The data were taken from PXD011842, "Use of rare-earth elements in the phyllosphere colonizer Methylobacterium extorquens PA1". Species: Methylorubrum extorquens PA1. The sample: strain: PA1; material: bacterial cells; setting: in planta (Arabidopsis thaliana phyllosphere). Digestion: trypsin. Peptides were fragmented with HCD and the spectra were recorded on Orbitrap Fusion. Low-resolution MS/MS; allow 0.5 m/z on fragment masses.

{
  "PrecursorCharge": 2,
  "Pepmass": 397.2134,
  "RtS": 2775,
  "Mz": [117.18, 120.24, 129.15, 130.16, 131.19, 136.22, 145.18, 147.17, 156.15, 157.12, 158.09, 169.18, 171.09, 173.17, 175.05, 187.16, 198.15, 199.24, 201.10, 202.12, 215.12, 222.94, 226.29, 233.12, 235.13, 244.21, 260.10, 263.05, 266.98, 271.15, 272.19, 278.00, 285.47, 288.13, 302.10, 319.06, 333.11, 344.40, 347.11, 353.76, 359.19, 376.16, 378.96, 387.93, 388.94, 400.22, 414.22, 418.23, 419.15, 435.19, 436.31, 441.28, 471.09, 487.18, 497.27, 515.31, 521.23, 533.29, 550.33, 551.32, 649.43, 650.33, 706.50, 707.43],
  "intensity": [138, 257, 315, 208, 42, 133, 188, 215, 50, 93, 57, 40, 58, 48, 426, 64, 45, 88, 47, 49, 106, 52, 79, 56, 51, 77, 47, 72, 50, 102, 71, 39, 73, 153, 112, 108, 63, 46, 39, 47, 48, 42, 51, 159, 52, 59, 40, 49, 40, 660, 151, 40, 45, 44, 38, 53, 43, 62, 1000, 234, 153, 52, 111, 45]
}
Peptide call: SGVDFLR
Estimated probability: 0.99
Modified residues: none | Theoretical neutral mass: 792.4130 Da | Precursor mass error: -1.0 ppm | Intensity explained: 55%
Annotated peaks: 117.18 a2; 120.24 imm. F; 145.18 b2; 157.12 y1-H2O; 175.05 y1; 226.29 b3-H2O; 244.21 b3; 271.15 y2-NH3; 288.13 y2; 359.19 b4; 435.19 y3; 436.31 y3 13C; 533.29 y4-NH3; 550.33 y4; 551.32 y4 13C; 649.43 y5; 650.33 y5 13C; 706.50 y6; 707.43 y6 13C